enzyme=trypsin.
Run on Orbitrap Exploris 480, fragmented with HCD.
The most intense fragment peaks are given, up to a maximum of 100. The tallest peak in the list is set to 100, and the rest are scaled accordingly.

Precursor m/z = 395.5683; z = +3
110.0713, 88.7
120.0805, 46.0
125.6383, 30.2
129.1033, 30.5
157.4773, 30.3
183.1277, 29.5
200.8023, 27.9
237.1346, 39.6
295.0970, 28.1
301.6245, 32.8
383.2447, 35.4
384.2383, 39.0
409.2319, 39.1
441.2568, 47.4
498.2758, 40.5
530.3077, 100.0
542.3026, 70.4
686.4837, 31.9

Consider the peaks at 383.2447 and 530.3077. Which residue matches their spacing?
Gap of 147.0630 observed, consistent with residue mass 147.0684 for phenylalanine (F).

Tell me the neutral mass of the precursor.
1183.683 Da. Working: subtract the proton mass 1.00728 from the m/z, then multiply by 3.

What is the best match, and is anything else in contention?
RGVAGTIFVHK
Probability: 99%
Also possible: none in contention

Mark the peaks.
110.0713  immonium H
120.0805  immonium F
129.1033  y1-H2O
237.1346  int VH
383.2447  y3
384.2383  b4
441.2568  b5
530.3077  y4
542.3026  b6

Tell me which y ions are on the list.
y3 and y4.

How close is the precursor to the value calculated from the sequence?
theoretical_mz=395.5681; error=+0.4 ppm.

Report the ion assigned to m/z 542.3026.
At m/z 542.3026: b6, corresponding to the first 6 residues (RGVAGT), charge 1+.

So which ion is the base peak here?
What appears at m/z 530.3077 is y4, namely the last 4 residues (FVHK), charge 1+.